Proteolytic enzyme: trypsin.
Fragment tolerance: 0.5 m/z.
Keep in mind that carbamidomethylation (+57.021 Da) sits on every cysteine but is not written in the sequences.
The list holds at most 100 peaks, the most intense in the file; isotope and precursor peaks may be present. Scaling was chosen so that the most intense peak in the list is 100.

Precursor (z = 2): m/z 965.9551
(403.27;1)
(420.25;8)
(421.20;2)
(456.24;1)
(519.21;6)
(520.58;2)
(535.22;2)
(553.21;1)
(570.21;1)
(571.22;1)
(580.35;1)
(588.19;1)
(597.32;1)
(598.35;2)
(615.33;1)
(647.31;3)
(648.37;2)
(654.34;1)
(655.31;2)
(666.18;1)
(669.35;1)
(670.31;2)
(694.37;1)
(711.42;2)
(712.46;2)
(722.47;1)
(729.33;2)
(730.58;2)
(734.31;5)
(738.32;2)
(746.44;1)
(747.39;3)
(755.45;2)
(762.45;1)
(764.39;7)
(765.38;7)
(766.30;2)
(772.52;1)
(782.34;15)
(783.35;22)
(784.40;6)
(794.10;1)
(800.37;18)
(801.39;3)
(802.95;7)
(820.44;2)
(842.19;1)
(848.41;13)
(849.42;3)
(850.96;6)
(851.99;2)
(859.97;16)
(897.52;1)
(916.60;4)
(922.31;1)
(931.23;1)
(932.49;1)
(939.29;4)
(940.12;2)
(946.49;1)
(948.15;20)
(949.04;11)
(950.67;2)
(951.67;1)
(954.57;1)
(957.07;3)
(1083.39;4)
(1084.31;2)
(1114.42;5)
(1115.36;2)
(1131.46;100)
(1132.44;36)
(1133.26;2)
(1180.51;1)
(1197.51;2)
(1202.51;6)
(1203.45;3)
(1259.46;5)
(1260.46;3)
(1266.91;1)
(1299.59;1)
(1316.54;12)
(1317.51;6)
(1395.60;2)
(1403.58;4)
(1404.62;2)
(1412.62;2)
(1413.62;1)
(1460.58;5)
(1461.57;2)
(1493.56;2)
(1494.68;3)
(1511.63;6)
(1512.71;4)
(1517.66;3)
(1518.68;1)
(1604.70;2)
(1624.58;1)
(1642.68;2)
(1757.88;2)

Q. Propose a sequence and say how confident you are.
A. {"VLNSGGSGGAPADNSQVMNR": "99%"}

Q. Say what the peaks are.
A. 420.25 is y3+, 421.20 is y3+ isotope, 519.21 is y4+, 647.31 is y5+, 648.37 is y5+ isotope, 734.31 is y6+, 782.34 is b10-H2O+, 783.35 is b10-NH3+, 784.40 is b10-NH3+ isotope, 800.37 is b10+, 801.39 is b10+ isotope, 802.95 is y17++, 848.41 is y7+, 849.42 is y7+ isotope, 850.96 is y18-H2O++, 859.97 is y18++, 916.60 is y19++, 957.07 is precursor-H2O++, 1083.39 is b13+, 1084.31 is b13+ isotope, 1114.42 is y10-NH3+, 1115.36 is y10-NH3+ isotope, 1131.46 is y10+, 1132.44 is y10+ isotope, 1197.51 is b14+, 1202.51 is y11+, 1203.45 is y11+ isotope, 1259.46 is y12+, 1260.46 is y12+ isotope, 1316.54 is y13+, 1317.51 is y13+ isotope, 1395.60 is b16-NH3+, 1403.58 is y14+, 1404.62 is y14+ isotope, 1412.62 is b16+, 1413.62 is b16+ isotope, 1460.58 is y15+, 1461.57 is y15+ isotope, 1494.68 is b17-NH3+, 1511.63 is b17+, 1512.71 is b17+ isotope, 1517.66 is y16+, 1518.68 is y16+ isotope, 1642.68 is b18+